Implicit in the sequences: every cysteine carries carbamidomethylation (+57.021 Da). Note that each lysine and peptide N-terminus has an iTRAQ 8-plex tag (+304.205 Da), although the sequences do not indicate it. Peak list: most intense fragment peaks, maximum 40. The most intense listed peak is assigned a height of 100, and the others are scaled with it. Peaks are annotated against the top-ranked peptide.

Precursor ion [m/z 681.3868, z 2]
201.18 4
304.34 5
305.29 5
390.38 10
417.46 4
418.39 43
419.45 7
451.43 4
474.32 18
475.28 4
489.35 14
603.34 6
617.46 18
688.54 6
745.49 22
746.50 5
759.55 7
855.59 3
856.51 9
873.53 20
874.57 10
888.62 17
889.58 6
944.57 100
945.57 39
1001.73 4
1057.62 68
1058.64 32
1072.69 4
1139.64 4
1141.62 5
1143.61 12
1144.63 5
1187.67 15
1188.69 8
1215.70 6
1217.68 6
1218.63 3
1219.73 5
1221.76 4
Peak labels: a1 390.38 | b1 418.39 | b1 M+1 419.45 | y4 474.32 | y4 M+1 475.28 | b2 489.35 | y5 603.34 | b3 617.46 | b4 688.54 | y7 745.49 | y7 M+1 746.50 | b5 759.55 | y8-H2O 855.59 | y8-NH3 856.51 | y8 873.53 | y8 M+1 874.57 | b6 888.62 | b6 M+1 889.58 | y9 944.57 | y9 M+1 945.57 | b7 1001.73 | b8 1072.69 | b9 1187.67 | b9 M+1 1188.69
Peptide call: IAQAAELADR - confident
PTMs: only the fixed ones | Error: -2.0 ppm | Matched intensity: 70% | Bond coverage: 9 of 9 | Protein: Microtubule-actin cross-linking factor 1 (Macf1, D3ZHV2) | Protein positions: 3344-3353

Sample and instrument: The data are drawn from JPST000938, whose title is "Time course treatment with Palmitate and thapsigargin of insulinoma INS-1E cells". Sampled organism(s): Rattus rattus. Experimental condition: material: INS-1E insulinoma cells; strain: INS-1E. The enzyme used for digestion was trypsin. The instrument in this experiment was LTQ Orbitrap Velos; ions were fragmented by CID. Low-resolution MS/MS; allow 0.5 m/z on fragment masses.